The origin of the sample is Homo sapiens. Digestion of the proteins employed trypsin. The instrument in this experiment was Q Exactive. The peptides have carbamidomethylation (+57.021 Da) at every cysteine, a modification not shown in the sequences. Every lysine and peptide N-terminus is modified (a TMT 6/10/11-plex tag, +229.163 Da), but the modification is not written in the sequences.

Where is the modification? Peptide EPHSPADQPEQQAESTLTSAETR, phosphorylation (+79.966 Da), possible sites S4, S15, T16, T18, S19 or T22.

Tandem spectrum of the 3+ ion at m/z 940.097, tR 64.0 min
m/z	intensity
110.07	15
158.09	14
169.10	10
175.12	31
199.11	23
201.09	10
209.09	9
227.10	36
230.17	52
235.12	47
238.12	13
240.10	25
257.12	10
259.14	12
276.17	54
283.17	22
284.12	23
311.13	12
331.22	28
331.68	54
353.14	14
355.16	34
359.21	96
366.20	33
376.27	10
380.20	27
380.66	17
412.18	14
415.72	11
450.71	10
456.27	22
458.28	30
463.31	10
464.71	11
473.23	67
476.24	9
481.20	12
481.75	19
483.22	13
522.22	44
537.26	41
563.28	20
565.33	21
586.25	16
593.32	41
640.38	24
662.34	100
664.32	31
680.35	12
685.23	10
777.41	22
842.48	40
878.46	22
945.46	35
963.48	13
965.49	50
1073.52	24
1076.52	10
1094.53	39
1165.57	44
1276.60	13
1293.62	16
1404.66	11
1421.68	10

Modification at S4 explains b7²⁺ at 522.22, y9 at 965.49 and y11 at 1165.57; modification at S15 does not. b7²⁺ at 522.22, y9 at 965.49 and y11 at 1165.57 can be matched with the modification on S4, but not with it on T16. Agreement with b7²⁺ at 522.22, y9 at 965.49 and y11 at 1165.57 is found for S4 but not for T18. S4 bears the modification, and the peptide is EPHS[+79.9663]PADQPEQQAESTLTSAETR.

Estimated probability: 99%
What each peak is: 110.07 immonium H | 158.09 y1-NH3 | 169.10 int PA | 175.12 y1 | 199.11 int PE-CO | 201.09 int AE | 209.09 int PE-H2O | 227.10 int PE | 230.17 tag ion | 235.12 int PH | 257.12 int QQ | 259.14 y2-NH3 | 276.17 y2 | 284.12 int PAD | 331.22 a1 | 331.68 b4-H3PO4²⁺ | 355.16 int QPE | 359.21 b1 | 380.20 b5-H3PO4²⁺ | 380.66 b4²⁺ | 412.18 int PADQ | 415.72 b6-H3PO4²⁺ | 456.27 b2 | 464.71 b6²⁺ | 473.23 b7-H3PO4²⁺ | 476.24 y4 | 483.22 int QPEQ | 522.22 b7²⁺ | 537.26 b8-H3PO4²⁺ | 563.28 y5 | 565.33 a3 | 586.25 b8²⁺ | 593.32 b3 | 662.34 b4-H3PO4 | 664.32 y6 | 685.23 int PHS[+79.9663]PAD | 777.41 y7 | 878.46 y8 | 945.46 b7-H3PO4 | 965.49 y9 | 1073.52 b8-H3PO4 | 1076.52 y10-H2O | 1094.53 y10 | 1165.57 y11 | 1276.60 y12-NH3 | 1293.62 y12 | 1404.66 y13-NH3 | 1421.68 y13